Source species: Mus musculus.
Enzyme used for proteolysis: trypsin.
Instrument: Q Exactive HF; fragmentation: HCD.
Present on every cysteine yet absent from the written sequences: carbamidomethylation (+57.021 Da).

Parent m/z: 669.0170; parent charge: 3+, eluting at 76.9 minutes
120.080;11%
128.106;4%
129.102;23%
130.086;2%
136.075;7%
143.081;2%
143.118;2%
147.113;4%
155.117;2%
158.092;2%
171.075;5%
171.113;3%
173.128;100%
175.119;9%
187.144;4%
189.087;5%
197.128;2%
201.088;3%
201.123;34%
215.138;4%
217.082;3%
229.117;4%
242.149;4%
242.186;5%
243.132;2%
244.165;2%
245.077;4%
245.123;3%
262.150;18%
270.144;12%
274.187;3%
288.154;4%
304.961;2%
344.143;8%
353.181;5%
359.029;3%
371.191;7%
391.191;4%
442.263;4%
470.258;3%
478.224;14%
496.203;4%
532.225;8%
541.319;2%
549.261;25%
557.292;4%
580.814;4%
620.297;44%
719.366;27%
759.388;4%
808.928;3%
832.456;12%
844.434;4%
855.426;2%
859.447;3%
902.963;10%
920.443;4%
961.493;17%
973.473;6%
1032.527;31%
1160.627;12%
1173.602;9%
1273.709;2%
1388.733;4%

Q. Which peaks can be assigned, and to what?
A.
143.081: internal-AA
143.118: internal-VA-CO
158.092: y1-NH3
171.075: internal-ST-H2O
171.113: internal-VA
173.128: a2
175.119: y1
189.087: internal-ST
201.088: internal-AE
201.123: b2
215.138: internal-EI-CO
217.082: internal-SE
229.117: internal-VE
242.149: internal-VAA
242.186: internal-LK
243.132: internal-EI
245.077: internal-ED
245.123: y2-NH3
262.150: y2
270.144: b3-H2O
288.154: b3
344.143: internal-VED
371.191: b4-H2O
391.191: y3
442.263: internal-LKAE
470.258: b5-H2O
478.224: y4
549.261: y5
580.814: y11++
620.297: y6
719.366: y7
759.388: y14++
808.928: y15++
832.456: y8
859.447: y16++
902.963: y17++
961.493: y9
1032.527: y10
1160.627: y11
1173.602: b11
1273.709: y12
1388.733: y13

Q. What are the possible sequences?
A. {"SLSTVEDLKAEIVAASESR": "high, 99%"}

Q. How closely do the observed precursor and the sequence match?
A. Calculation gives m/z 669.0198, hence an error of -4.2 ppm.

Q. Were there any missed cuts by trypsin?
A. 1 missed, following K9.